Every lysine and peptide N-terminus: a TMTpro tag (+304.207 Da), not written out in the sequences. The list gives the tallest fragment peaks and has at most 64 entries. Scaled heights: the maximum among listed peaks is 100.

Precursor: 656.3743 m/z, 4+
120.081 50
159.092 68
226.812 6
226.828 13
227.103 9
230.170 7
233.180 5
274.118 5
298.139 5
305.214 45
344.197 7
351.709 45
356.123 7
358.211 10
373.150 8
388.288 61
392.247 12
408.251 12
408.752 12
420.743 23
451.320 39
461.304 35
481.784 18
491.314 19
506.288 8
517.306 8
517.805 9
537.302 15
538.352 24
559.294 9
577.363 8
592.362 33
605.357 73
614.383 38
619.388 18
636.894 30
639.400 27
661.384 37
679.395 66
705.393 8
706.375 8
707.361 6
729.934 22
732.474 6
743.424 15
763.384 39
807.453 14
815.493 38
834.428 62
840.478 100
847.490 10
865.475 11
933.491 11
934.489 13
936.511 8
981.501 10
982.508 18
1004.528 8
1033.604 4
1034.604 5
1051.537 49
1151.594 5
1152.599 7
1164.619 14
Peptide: SVTSWADLWKPEYK (firm, 99%)
Bonds covered: 13 of 13
Peak identities: {"451.32": "y1", "614.38": "y2", "743.42": "y3", "840.48": "y4", "420.74": "y4++", "636.89": "y5++", "729.93": "y6++", "392.25": "b1", "491.31": "b2", "592.36": "b3", "679.40": "b4", "865.48": "b5", "936.51": "b6", "1051.54": "b7", "1164.62": "b8", "661.38": "b4-H2O", "227.10": "int PE", "274.12": "int SW", "373.15": "int WAD", "619.39": "int WK", "732.47": "int LWK", "159.09": "immonium W", "305.21": "whole tag"}

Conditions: Protein cleavage by trypsin. MS used: Orbitrap Fusion Lumos.